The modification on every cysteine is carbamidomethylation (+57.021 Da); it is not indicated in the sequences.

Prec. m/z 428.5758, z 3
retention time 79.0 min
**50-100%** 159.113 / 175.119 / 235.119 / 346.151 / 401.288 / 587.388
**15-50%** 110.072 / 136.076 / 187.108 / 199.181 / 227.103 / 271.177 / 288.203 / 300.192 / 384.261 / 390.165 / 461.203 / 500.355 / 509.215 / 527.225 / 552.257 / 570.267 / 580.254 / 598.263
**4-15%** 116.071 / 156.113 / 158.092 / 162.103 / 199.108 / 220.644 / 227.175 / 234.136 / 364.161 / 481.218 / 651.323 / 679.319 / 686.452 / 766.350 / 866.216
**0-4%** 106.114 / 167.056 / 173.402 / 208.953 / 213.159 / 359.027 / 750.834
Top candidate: HPEYAVSVLLR
Est. probability: 0.99
Mods: none | Chemical formula: C59H94N16O16 | Calculated mass: 1282.7034 Da | Precursor error: +1.7 ppm | Matched intensity: 92% | Organism: Bos taurus
Peak annotations:
m/z 175.119: y(1)+
m/z 288.203: y(2)+
m/z 401.288: y(3)+
m/z 500.355: y(4)+
m/z 587.388: y(5)+
m/z 686.452: y(6)+
m/z 235.119: b(2)+
m/z 364.161: b(3)+
m/z 527.225: b(4)+
m/z 598.263: b(5)+
m/z 158.092: y(1)-NH3+
m/z 271.177: y(2)-NH3+
m/z 384.261: y(3)-NH3+
m/z 346.151: b(3)-H2O+
m/z 509.215: b(4)-H2O+
m/z 580.254: b(5)-H2O+
m/z 679.319: b(6)-H2O+
m/z 766.350: b(7)-H2O+
m/z 570.267: a(5)+
m/z 159.113: internal VS-CO
m/z 187.108: internal VS
m/z 199.108: internal PE-CO
m/z 199.181: internal LL-CO
m/z 213.159: internal VL
m/z 227.103: internal PE
m/z 227.175: internal LL
m/z 300.192: internal SVL
m/z 390.165: internal PEY
m/z 461.203: internal PEYA
m/z 110.072: immonium H
m/z 136.076: immonium Y

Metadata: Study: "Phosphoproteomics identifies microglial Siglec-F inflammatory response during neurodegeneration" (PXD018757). The sample derives from Mus musculus. Urea lysis, trypsin digestion, TMT 6/10-plex labelling, pTyr IP plus IMAC, pSer/pThr motif IP, high-pH fractionation, Fe-NTA; nanoLC-MS/MS on Q Exactive Plus/HF-X Orbitrap, HCD. enzyme=trypsin. Fragment ions were generated by HCD.